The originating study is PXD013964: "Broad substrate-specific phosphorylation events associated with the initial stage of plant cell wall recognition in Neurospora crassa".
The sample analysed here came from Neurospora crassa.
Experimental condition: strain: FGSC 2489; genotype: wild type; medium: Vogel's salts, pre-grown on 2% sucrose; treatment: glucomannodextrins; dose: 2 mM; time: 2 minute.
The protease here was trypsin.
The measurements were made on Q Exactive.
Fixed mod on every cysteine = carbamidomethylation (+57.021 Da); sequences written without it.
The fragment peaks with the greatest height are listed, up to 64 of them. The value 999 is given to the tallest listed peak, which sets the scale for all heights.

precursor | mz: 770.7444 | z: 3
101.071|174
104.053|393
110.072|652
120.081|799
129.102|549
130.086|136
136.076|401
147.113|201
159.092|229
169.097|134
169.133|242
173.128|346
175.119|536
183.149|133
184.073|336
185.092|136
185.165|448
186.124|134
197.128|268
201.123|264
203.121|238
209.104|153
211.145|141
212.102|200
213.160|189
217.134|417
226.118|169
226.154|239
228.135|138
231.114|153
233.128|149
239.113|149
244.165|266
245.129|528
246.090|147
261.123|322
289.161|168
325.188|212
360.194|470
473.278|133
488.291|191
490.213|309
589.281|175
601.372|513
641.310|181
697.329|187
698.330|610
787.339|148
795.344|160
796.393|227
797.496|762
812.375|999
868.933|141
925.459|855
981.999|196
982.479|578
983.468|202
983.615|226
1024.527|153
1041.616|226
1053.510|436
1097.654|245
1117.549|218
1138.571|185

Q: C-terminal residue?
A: Arginine, i.e. R.

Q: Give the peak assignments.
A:
y1 +R 175.119
y3 +GG 289.161
y4 +A 360.194
y7 +GSH 641.310
y8 +G 698.330
y9 +N 812.375
y10 +L 925.459
y11 +V 1024.527
y12 +N 1138.571
b2 +KP 226.154
b4 +YV 488.291
b5 +L 601.372
b7 +PV 797.496
b9 +PF 1041.616
y9-NH3 795.344
internal PV-CO 169.133
internal LP-CO 183.149
internal VL-CO 185.165
internal PV 197.128
internal HA 209.104
internal LP 211.145
internal VL 213.160
internal PF-CO 217.134
internal LN 228.135
internal PY-CO 233.128
internal PF 245.129
internal MN 246.090
internal PY 261.123
internal PYVL 473.278
internal PFMN 490.213
internal PFMNV 589.281
immonium M 104.053
immonium H 110.072
immonium F 120.081
immonium Y 136.076

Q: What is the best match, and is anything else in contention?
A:
1. KPYVLPVPFMNVLNGGSHAGGR: 99%

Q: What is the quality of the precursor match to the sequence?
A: theoretical_mz=770.7440; error=+0.5 ppm.

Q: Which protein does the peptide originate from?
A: Enolase (emp-7, Q7RV85), residues 142 to 163.

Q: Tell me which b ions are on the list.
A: b2, b4, b5, b7 and b9.

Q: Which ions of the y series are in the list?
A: y1, y3, y4, y7, y8, y9, y10, y11 and y12.